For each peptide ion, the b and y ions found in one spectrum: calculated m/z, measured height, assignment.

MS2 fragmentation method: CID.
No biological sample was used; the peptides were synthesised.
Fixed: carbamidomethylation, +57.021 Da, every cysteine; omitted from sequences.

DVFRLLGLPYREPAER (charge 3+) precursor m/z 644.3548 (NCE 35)
878.973 [100.0] b15^2+; 472.251 [41.6] y4; 707.396 [40.6] y12^2+; 730.406 [38.0] b12^2+; 914.546 [32.3] b8; 801.462 [24.7] b7; 814.451 [17.5] b14^2+; 594.312 [16.7] y10^2+;
665.885 [16.0] b11^2+; 601.294 [12.4] y5; 509.259 [11.7] y8^2+; 650.854 [9.9] y11^2+; 518.272 [8.4] b4; 565.801 [5.0] y9^2+; 631.356 [4.5] b5; 744.440 [4.0] b6;
587.835 [3.8] b10^2+; 757.395 [3.2] y6; 778.933 [2.6] b13^2+; 375.199 [2.5] y3; 401.235 [2.1] b7^2+; 858.981 [1.9] y14^2+; 379.201 [1.6] y6^2+; 785.447 [1.6] y13^2+;
1174.662 [1.5] b10; 304.162 [1.3] y2; 457.777 [1.2] b8^2+; 215.103 [1.2] b2; 316.182 [1.0] b5^2+; 1017.511 [0.8] y8; 460.733 [0.8] y7^2+; 362.171 [0.5] b3;
506.303 [0.5] b9^2+; 920.458 [0.5] y7; 236.629 [0.4] y4^2+; 301.151 [0.3] y5^2+; 1011.599 [0.3] b9; 188.103 [0.2] y3^2+; 1130.595 [0.1] y9; 1330.763 [0.1] b11;
1187.617 [0.1] y10; 1413.785 [0.1] y12; 1459.806 [0.1] b12

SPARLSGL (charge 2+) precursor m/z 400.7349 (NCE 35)
357.219 [100.0] y7^2+; 616.378 [50.2] y6; 612.346 [42.6] b6; 189.123 [22.9] y2; 525.314 [22.5] b5; 669.368 [21.1] b7; 185.092 [12.6] b2; 545.341 [12.5] y5;
412.230 [11.2] b4; 276.155 [10.6] y3; 132.102 [8.7] y1; 335.188 [7.8] b7^2+; 389.239 [6.4] y4; 306.677 [5.5] b6^2+; 256.129 [4.2] b3; 713.430 [4.1] y7;
263.161 [1.4] b5^2+; 308.692 [1.4] y6^2+; 206.619 [0.1] b4^2+; 273.174 [0.1] y5^2+

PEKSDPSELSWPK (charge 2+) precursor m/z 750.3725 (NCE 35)
741.341 [100.0] b7; 943.488 [92.3] y8; 557.257 [47.7] b5; 637.325 [41.2] y11^2+; 1145.547 [28.3] y10; 1256.579 [23.0] b11; 1058.515 [14.0] y9; 355.198 [9.4] b3;
630.361 [8.7] y5; 701.846 [8.4] y12^2+; 442.230 [7.3] b4; 1273.642 [6.2] y11; 244.166 [6.1] y2; 870.384 [5.8] b8; 983.468 [5.3] b9; 628.793 [4.6] b11^2+;
517.277 [4.1] y4; 573.277 [3.8] y10^2+; 430.245 [3.8] y3; 1070.500 [3.6] b10; 227.103 [3.2] b2; 654.309 [2.5] b6; 1353.632 [2.4] b12; 677.320 [2.3] b12^2+;
846.436 [2.0] y7; 492.238 [1.9] b9^2+; 535.754 [0.9] b10^2+; 371.174 [0.9] b7^2+; 472.248 [0.8] y8^2+; 759.404 [0.8] y6; 380.205 [0.6] y6^2+; 1402.685 [0.4] y12;
327.658 [0.3] b6^2+

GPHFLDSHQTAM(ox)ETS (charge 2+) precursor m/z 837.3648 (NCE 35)
784.844 [100.0] b14^2+; 734.320 [51.1] b13^2+; 760.328 [48.3] y13^2+; 669.798 [21.1] b12^2+; 1191.554 [15.7] b11; 1007.410 [13.4] y9; 667.320 [13.1] b6; 1120.517 [10.8] b10;
1019.469 [9.8] b9; 1122.437 [6.5] y10; 1235.521 [5.7] y11; 552.293 [5.5] b5; 891.411 [5.1] b8; 1382.589 [5.1] y12; 483.176 [3.7] y4; 783.319 [3.7] y7;
1338.590 [3.7] b12; 655.260 [3.4] y6; 754.352 [3.2] b7; 439.209 [2.8] b4; 554.213 [2.7] y5; 596.281 [2.5] b11^2+; 920.378 [2.1] y8; 292.140 [1.6] b3;
560.762 [0.9] b10^2+; 808.854 [0.8] y14^2+; 1519.648 [0.7] y13; 561.722 [0.6] y10^2+; 336.140 [0.6] y3; 1467.632 [0.5] b13; 510.238 [0.4] b9^2+; 504.209 [0.2] y9^2+;
460.693 [0.1] y8^2+; 618.264 [0.1] y11^2+; 446.209 [0.1] b8^2+